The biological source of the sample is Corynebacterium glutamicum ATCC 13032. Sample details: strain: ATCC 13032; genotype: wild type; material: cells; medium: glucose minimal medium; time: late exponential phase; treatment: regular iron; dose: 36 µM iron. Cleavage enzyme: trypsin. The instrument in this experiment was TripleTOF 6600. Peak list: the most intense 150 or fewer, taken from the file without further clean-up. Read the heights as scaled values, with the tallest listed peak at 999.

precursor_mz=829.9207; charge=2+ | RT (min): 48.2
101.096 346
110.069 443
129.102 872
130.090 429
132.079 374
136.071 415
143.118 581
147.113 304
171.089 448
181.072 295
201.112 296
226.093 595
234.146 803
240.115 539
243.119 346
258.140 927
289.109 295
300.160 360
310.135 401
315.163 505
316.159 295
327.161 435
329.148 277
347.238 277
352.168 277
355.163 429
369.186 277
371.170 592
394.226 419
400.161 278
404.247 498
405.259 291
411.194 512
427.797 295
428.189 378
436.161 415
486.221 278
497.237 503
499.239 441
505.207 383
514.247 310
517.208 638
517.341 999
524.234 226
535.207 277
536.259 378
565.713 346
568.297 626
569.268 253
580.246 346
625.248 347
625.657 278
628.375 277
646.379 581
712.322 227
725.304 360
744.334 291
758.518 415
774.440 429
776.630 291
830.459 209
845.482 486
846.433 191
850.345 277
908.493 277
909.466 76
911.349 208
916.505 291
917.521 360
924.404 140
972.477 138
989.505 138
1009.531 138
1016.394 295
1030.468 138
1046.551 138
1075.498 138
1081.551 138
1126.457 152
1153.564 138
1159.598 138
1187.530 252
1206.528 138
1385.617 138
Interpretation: SGLNQNEAAQELGISK
Estimated confidence: 99%
Calculated monoisotopic mass: 1657.8271 Da | Bond coverage: 10 of 15 | Taxon: Corynebacterium glutamicum | Precursor neutral mass: 1657.827 Da | Order not shown by the fragments: S1-L3, N4-Q5, N6-E7, G13-I14
Peak labels: 147.113 y1, 234.146 y2, 404.247 y4, 517.341 y5, 646.379 y6, 774.440 y7, 845.482 y8, 916.505 y9, 1159.598 y11, 258.140 b3, 129.102 y1-H2O, 628.375 y6-H2O, 355.163 b4-NH3, 329.148 internal AQE